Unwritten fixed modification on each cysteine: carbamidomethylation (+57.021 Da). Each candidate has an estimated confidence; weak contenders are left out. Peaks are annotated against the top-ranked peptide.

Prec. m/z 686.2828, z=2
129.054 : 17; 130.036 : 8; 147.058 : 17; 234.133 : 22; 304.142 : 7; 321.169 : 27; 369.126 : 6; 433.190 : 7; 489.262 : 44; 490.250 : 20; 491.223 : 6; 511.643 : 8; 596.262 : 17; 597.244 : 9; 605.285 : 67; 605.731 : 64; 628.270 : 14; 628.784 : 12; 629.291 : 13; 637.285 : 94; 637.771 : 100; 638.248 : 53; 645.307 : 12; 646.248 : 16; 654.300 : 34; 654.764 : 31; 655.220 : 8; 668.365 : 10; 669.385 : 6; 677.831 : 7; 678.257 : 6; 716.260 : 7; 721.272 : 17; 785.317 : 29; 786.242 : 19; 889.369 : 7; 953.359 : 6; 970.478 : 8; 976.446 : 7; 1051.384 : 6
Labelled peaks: nothing assigned
Peptide call: unknown
Observed mass: 1370.551 Da

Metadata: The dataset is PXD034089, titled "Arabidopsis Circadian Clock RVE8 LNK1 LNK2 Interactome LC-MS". Sample from Arabidopsis thaliana. The sample: material: seedlings; medium: half-strength Murashige and Skoog agar with 1% sucrose; setting: 12 h light:12 h dark, 22 °C. Instrument: Orbitrap Fusion Lumos.